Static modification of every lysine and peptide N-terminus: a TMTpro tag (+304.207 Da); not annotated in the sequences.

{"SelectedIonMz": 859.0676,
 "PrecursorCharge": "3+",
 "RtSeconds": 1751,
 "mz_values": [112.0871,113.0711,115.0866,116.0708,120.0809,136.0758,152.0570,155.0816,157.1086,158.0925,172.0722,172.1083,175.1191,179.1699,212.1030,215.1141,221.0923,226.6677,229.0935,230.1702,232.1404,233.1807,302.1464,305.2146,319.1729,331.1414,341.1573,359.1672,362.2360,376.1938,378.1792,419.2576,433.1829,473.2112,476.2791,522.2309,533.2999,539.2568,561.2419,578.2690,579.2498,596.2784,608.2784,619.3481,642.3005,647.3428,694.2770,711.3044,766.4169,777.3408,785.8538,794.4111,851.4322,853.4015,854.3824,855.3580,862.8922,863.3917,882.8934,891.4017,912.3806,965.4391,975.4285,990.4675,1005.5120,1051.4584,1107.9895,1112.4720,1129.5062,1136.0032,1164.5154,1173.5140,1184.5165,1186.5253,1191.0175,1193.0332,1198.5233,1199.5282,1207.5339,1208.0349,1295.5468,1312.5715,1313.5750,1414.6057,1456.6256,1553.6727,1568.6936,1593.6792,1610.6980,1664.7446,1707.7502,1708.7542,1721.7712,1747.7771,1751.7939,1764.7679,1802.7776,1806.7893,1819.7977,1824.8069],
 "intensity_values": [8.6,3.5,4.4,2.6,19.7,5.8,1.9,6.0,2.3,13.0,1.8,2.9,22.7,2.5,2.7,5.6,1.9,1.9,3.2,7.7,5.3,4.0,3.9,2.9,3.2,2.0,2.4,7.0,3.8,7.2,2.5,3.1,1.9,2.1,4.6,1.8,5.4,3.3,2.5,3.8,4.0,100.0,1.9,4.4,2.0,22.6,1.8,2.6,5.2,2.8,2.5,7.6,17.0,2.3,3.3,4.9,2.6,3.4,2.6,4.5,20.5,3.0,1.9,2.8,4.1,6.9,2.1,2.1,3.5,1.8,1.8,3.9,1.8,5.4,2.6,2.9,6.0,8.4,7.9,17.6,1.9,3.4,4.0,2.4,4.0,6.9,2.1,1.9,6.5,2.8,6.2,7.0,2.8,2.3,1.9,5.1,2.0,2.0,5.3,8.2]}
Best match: GGGGNFGPGPGSNFRGGSDGYGSGR
Confidence in the match: 0.99
Modifications: only the fixed ones; Molecular formula: C102[13C]7H160N34[15N]2O37; Bond coverage: 18 of 24; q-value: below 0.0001; Source protein: Heterogeneous nuclear ribonucleoproteins A2/B1 (HNRNPA2B1, P22626); Protein positions: 214-238; Neutral mass: 2574.181 Da
Peak labels:
112.0871 imm R-NH3
120.0809 imm F
136.0758 imm Y
155.0816 GP internal
157.1086 y1-H2O
158.0925 y1-NH3
172.0722 GN internal
175.1191 y1
212.1030 GPG internal
215.1141 y2-NH3
221.0923 GY internal
229.0935 GGN internal
232.1404 y2
302.1464 y3-NH3
305.2146 tag ion
319.1729 y3
359.1672 y4-NH3
362.2360 b1
376.1938 y4
419.2576 b2
476.2791 b3
522.2309 y5-NH3
533.2999 b4
539.2568 y5
578.2690 y6-H2O
579.2498 y6-NH3
596.2784 y6
608.2784 y12++
619.3481 a5
647.3428 b5
694.2770 y7-NH3
711.3044 y7
766.4169 a6
777.3408 y16-NH3++
785.8538 y16++
794.4111 b6
851.4322 b7
853.4015 p-NH3+++
854.3824 y18-NH3++
855.3580 y9
862.8922 y18++
863.3917 y18++ iso1
882.8934 y19-NH3++
891.4017 y19++
912.3806 y10
990.4675 b19++
1005.5120 b9
1051.4584 y11-NH3
1198.5233 y12-NH3
1199.5282 y12-NH3 iso1
1312.5715 y13-NH3
1313.5750 y13-NH3 iso1
1456.6256 y15-NH3
1553.6727 y16-NH3
1610.6980 y17-NH3
1707.7502 y18-NH3
1708.7542 y18-NH3 iso1
1764.7679 y19-NH3

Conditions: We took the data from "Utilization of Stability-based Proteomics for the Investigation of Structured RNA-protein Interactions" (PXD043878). Organism: Homo sapiens. LNCaP nuclear lysates treated with RNA ligands; SPROX, TPP or triple helix pulldown; iFASP digestion, TMT 16-plex labelling, offline C18 cleanup; LC-MS/MS on Orbitrap Exploris 480. Sample details: strain: LNCaP; material: nuclear lysate. The protease used was trypsin. Instrument: Orbitrap Exploris 480; fragmentation: HCD.